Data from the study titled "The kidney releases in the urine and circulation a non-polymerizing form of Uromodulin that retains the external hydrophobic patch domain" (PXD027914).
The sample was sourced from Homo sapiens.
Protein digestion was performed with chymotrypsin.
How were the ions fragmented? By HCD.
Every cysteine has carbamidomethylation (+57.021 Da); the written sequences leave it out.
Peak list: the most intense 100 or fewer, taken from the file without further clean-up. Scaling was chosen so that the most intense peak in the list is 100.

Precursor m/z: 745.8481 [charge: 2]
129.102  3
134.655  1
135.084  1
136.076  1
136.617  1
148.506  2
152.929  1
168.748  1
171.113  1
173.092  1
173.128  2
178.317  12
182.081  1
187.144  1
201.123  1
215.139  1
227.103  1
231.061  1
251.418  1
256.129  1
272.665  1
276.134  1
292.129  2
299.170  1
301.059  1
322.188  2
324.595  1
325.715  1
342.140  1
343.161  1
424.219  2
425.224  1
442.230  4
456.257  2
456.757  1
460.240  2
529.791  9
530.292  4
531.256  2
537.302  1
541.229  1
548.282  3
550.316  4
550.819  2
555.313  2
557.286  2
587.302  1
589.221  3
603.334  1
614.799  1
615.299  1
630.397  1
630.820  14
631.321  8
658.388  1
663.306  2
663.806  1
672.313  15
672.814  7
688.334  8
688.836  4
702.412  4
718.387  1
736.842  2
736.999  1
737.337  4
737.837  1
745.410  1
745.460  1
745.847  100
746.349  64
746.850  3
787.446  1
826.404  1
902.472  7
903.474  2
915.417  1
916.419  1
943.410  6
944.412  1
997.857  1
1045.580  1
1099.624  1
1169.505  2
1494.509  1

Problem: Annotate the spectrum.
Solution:
322.188 y2
548.282 y4
718.387 y6
902.472 y8
529.791 y9(2+)
587.302 y10(2+)
630.820 y11(2+)
688.334 y12(2+)
231.061 b2
589.221 b5
943.410 b9
1169.505 b11
663.306 b12(2+)
531.256 y4-17
915.417 a9
736.842 prec-18(2+)
737.337 prec-17(2+)
745.847 prec(2+)
171.113 GI internal
227.103 PE internal
530.292 y9(2+) 13C
631.321 y11(2+) 13C
663.806 b12(2+) 13C
688.836 y12(2+) 13C
737.837 prec-17(2+) 13C
746.349 prec(2+) 13C
746.850 prec(2+) 13C2
903.474 y8 13C
916.419 a9 13C
944.412 b9 13C

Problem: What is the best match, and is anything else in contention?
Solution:
1) DDSDRPSGIPERF: high

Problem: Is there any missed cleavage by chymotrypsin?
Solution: The peptide contains none.

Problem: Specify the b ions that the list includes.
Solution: b2, b5, b9, b11 and b12.

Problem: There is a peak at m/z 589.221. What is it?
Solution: That peak, m/z 589.221, is b5: the first 5 residues (DDSDR), charge 1+.